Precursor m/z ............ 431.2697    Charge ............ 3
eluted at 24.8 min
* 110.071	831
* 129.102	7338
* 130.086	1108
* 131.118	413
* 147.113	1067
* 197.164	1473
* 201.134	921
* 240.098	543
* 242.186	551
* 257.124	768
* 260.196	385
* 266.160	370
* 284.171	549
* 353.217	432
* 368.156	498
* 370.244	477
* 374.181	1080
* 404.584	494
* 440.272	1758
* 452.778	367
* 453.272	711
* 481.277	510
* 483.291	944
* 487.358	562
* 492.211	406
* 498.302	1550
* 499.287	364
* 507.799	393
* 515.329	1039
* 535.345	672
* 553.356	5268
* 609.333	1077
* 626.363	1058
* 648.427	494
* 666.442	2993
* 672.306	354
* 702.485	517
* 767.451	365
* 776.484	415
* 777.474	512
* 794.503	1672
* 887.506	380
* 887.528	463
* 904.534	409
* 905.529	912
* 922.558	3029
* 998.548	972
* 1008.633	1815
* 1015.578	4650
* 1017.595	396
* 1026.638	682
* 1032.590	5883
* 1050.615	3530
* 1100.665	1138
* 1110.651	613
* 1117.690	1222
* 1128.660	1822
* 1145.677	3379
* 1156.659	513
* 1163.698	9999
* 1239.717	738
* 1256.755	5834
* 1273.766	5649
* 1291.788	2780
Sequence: KIQQQIIRHK - 99%
Modifications: none; Precursor mass error: -0.9 ppm; Explained intensity: 61%; Backbone bonds with an ion: 9 of 9; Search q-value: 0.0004; Organism: Homo sapiens; Precursor neutral mass: 1290.787 Da; Order not fixed by the main ion series: none
Fragment annotation: {"imm H": 110.071, "y1-H2O": 129.102, "y1-NH3": 130.086, "y1": 147.113, "b2": 242.186, "internal QQ": 257.124, "y2-H2O": 266.160, "y2": 284.171, "b3-NH3": 353.217, "b3": 370.244, "y3": 440.272, "y7-NH3(2+)": 453.272, "b4-NH3": 481.277, "internal QQII": 483.291, "b4": 498.302, "y4-H2O": 535.345, "y4": 553.356, "b5-NH3": 609.333, "b5": 626.363, "y5": 666.442, "y6-NH3": 777.474, "y6": 794.503, "y7-NH3": 905.529, "y7": 922.558, "b8": 1008.633, "y8": 1050.615, "a9": 1117.690, "b9-NH3": 1128.660, "b9": 1145.677, "y9": 1163.698, "prec": 1291.788}

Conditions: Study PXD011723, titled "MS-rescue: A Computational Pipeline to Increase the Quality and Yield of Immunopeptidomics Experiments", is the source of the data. Sample: Homo sapiens. Enzyme: none (no digestion step). Acquisition instrument: Orbitrap Fusion Lumos.